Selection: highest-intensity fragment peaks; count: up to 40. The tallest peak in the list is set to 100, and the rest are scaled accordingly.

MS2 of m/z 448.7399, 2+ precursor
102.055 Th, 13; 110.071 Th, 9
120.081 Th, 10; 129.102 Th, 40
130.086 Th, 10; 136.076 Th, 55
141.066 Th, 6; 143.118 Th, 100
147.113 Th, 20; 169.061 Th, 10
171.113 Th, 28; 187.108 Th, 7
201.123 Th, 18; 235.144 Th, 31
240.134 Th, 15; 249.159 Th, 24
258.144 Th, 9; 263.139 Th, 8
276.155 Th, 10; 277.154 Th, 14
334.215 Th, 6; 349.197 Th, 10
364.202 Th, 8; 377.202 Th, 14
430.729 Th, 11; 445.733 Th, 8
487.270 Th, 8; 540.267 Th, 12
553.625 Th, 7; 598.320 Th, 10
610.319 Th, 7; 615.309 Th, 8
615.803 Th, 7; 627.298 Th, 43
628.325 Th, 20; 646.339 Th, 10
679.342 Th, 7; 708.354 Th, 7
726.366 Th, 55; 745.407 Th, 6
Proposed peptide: GIVSYTEK [confident, 99%]
Formula: C40H65N9O14 | Mass error: +0.2 ppm | Intensity explained: 60% | Source protein: Prolyl endopeptidase-like (PREPL, Q4J6C6) | Location: 652-659 | Organism: Homo sapiens | Order taken from the database: G1-I2
Peak identities:
102.055 Th, 13 [Imm-E]; 110.071 Th, 9 [none]
120.081 Th, 10 [none]; 129.102 Th, 40 [y1-18]
130.086 Th, 10 [y1-17]; 136.076 Th, 55 [Imm-Y]
141.066 Th, 6 [none]; 143.118 Th, 100 [a2]
147.113 Th, 20 [y1]; 169.061 Th, 10 [none]
171.113 Th, 28 [b2]; 187.108 Th, 7 [int. VS]
201.123 Th, 18 [none]; 235.144 Th, 31 [none]
240.134 Th, 15 [none]; 249.159 Th, 24 [none]
258.144 Th, 9 [y2-18]; 263.139 Th, 8 [none]
276.155 Th, 10 [y2]; 277.154 Th, 14 [none]
334.215 Th, 6 [none]; 349.197 Th, 10 [none]
364.202 Th, 8 [none]; 377.202 Th, 14 [y3]
430.729 Th, 11 [none]; 445.733 Th, 8 [none]
487.270 Th, 8 [none]; 540.267 Th, 12 [y4]
553.625 Th, 7 [none]; 598.320 Th, 10 [none]
610.319 Th, 7 [none]; 615.309 Th, 8 [none]
615.803 Th, 7 [none]; 627.298 Th, 43 [y5]
628.325 Th, 20 [none]; 646.339 Th, 10 [none]
679.342 Th, 7 [none]; 708.354 Th, 7 [y6-18]
726.366 Th, 55 [y6]; 745.407 Th, 6 [none]

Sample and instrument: The sample material stems from Homo sapiens. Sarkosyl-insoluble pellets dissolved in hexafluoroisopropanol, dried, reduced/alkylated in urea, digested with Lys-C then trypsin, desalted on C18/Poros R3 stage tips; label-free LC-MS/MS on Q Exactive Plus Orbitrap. Experimental condition: material: brain; extract: sarkosyl-insoluble fraction; method: label-free LC-MS/MS, Q Exactive Plus. Protease: trypsin. Tandem mass spectra were obtained by HCD.